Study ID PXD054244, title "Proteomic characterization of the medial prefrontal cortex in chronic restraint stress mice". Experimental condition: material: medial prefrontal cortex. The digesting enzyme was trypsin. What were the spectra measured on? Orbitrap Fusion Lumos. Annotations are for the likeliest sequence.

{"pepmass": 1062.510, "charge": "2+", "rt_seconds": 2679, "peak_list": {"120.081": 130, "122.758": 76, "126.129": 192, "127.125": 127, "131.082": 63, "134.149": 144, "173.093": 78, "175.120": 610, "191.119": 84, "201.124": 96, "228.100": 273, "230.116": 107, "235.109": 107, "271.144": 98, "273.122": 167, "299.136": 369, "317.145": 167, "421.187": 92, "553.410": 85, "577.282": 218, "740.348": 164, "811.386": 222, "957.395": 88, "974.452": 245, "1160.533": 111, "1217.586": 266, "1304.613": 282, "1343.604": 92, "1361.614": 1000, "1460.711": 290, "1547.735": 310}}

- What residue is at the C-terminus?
  R = arginine.

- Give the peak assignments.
  120.081 = imm. F; 173.093 = int TA; 175.120 = y1; 201.124 = b2; 230.116 = int GTA; 235.109 = int FS; 273.122 = y2-NH3; 421.187 = y3; 577.282 = y5; 740.348 = y6; 811.386 = y7; 957.395 = y8-NH3; 974.452 = y8; 1160.533 = y10; 1217.586 = y11; 1304.613 = y12; 1343.604 = y13-H2O; 1361.614 = y13; 1460.711 = y14; 1547.735 = b16

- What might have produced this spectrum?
  1. ISGTAFSVGSGSVYAYGVMDR (99%)

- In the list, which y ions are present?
  y1, y3, y5, y6, y7, y8, y10, y11, y12, y13 and y14.